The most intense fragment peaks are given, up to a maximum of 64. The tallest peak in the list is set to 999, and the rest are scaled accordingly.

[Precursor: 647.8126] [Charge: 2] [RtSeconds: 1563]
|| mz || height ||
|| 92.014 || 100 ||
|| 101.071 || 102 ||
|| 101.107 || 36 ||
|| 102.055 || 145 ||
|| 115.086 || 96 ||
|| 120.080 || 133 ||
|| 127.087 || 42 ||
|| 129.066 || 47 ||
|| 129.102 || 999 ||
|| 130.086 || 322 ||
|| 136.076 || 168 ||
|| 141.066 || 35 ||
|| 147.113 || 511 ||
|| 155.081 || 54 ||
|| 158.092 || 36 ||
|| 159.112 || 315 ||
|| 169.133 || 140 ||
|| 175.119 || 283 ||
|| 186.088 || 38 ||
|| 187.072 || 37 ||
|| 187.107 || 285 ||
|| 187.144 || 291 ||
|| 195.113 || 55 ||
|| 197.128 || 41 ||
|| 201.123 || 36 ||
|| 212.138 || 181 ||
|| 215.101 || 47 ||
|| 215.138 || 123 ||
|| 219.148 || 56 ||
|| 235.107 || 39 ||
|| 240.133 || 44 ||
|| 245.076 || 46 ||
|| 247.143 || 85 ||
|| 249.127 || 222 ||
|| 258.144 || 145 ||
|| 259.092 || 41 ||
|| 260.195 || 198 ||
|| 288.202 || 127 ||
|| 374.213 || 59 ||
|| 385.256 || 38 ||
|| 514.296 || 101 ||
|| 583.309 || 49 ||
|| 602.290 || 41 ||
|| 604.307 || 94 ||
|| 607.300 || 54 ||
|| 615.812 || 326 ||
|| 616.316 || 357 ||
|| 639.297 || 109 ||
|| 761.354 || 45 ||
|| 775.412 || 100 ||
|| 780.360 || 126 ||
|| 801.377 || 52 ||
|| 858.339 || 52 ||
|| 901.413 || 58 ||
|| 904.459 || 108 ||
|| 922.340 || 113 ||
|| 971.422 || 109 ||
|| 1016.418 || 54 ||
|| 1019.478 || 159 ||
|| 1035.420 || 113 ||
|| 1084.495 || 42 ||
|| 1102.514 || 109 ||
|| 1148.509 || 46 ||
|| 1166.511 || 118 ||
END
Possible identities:
1. KM(+15.99)DEGSEELLK	confident
Calculated mass: 1293.6122 Da; Intensity explained: 51%; Bonds covered: 7 of 10; Protein match: ATP synthase subunit alpha (atpA, G9FIC2); Position in protein: 481-491; Precursor neutral mass: 1293.611 Da; Order not fixed by the main ion series: G5-E8
Fragment annotation: a1 (101.107), Imm-E (102.055), y1-H2O (129.102), y1-NH3 (130.086), y1 (147.113), b2-CH4SO (212.138), y2 (260.195), precursor-CH4SO^2 (615.812), precursor-CH4SO^2 M+1 (616.316), precursor-NH3^2 (639.297), y7 (775.412), b8-CH4SO (858.339), y8 (904.459), b8 (922.340), b9-CH4SO (971.422), y9 (1019.478), b9 (1035.420), y10-CH4SO (1102.514), b10 (1148.509), y10 (1166.511)

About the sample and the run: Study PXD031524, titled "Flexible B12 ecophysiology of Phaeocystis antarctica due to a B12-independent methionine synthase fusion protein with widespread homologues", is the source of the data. The biological source of the sample is Phaeocystis antarctica. Enzymatic digestion was performed using trypsin. The mass spectrometer was Q Exactive.